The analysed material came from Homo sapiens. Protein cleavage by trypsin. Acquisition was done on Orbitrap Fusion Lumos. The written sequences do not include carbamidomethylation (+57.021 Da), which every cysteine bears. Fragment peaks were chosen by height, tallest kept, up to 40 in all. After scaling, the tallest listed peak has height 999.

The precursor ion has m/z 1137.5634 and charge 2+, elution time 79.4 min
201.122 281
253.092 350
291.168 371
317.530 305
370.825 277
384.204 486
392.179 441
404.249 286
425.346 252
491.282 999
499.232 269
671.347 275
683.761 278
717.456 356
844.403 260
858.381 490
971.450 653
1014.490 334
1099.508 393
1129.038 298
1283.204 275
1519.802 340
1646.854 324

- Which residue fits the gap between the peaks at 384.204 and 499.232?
  The two peaks differ by 115.028; this matches aspartate (D), residue mass 115.027.

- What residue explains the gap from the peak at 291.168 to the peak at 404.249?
  Between the peaks lies a gap of 113.081, matching leucine or isoleucine (L/I), for which the residue mass is 113.084.

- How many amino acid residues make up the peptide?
  Peptide length = 20 residues.

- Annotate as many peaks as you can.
  y3 +SGK 291.168 | y4 +L 404.249 | y5 +S 491.282 | y7 +LL 717.456 | y15 1646.854 | y18^2+ +HDE 1014.490 | b3 +VFH 384.204 | b4 +D 499.232 | b8 971.450 | b9 +Q 1099.508 | p-NH3^2+ 1129.038 | internal LS 201.122 | internal HD 253.092

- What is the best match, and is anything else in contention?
  VFHDETEIQNQTDLLSLSGK
Certainty: firm